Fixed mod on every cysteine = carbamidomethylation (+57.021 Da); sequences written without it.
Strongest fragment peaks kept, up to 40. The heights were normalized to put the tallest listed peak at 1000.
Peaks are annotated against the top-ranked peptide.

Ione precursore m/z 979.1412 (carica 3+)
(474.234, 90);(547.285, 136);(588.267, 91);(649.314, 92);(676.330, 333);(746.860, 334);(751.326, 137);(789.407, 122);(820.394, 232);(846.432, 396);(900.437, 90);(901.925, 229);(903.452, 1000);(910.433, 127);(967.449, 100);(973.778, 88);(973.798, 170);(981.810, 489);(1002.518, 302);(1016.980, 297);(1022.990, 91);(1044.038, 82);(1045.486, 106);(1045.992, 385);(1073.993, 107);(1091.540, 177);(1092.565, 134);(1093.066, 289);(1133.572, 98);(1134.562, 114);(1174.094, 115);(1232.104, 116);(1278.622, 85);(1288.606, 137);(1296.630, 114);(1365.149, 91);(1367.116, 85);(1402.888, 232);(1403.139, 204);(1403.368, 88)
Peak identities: 903.452 = y9, 846.432 = y8, 746.860 = b14++, 676.330 = y6, 1002.518 = y10, 1016.980 = b18++, 820.394 = b15++, 901.925 = b16++, 1288.606 = y24++, 547.285 = y5, 789.407 = y7, 1296.630 = y12, 1073.993 = b20++, 1045.486 = b19++, 967.449 = b17++, 1133.572 = y11, 474.234 = b4, 1278.622 = y12-H2O
Top candidate: M(+15.99)VLNGELDHLPEGAFYMVGGIEDVSAR
Assignment confidence: probable, 90%
Molecular formula: C128H199N33O42S2 | Calculated mass: 2934.3892 Da | Error: +4.3 ppm | Backbone bonds with an ion: 11 of 26 | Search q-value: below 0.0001 | Precursor neutral mass: 2934.402 Da | Order not shown by the fragments: M1-L3, G5-A14, D23-R27

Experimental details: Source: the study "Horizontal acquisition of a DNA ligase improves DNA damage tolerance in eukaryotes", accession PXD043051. Material from Adineta vaga was analysed. Conditions of this sample: material: whole animal soluble protein extract. The digestion used trypsin. Instrument used: timsTOF Pro.